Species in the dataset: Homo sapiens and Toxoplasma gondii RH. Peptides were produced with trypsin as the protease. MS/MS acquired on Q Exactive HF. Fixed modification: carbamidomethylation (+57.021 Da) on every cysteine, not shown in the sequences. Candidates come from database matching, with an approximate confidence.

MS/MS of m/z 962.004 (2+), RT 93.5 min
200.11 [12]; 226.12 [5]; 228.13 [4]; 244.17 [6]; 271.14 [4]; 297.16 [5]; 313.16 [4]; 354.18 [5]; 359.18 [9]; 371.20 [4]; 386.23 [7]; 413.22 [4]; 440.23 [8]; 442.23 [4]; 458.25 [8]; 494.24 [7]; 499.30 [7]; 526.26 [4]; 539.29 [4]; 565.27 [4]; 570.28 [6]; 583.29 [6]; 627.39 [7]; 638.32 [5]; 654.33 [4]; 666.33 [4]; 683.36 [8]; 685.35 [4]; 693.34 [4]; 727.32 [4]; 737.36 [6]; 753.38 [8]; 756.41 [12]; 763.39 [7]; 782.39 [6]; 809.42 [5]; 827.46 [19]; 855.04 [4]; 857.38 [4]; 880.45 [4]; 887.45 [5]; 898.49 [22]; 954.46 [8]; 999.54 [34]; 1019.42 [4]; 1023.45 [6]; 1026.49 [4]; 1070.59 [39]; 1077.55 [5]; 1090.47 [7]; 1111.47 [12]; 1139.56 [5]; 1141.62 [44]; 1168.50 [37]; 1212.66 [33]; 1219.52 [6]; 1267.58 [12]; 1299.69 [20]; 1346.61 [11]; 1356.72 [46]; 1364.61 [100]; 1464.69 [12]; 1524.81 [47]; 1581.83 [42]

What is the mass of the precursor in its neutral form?
A neutral mass of 1921.993 Da follows from (m/z − 1.00728) × 2.

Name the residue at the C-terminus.
Residue: lysine (K).

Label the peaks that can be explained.
226.12 int(AGP)
244.17 y2
271.14 b4
297.16 int(AAGP)
627.39 y7
693.34 b10-H2O
756.41 y8
782.39 b11
827.46 y9
898.49 y10
999.54 y11
1070.59 y12
1141.62 y13
1212.66 y14
1299.69 y15
1356.72 y16
1524.81 y18
1581.83 y19

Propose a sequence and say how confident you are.
#1 GAAAAGPAGSAAATAAEGALAAPK (0.99)
Probable second peptide in the scan: QVMVVPVGPTCDEYAQK (2+), giving b2 228.13, b3 359.18, b4 458.25, y9 1111.47, y10 1168.50, y12 1364.61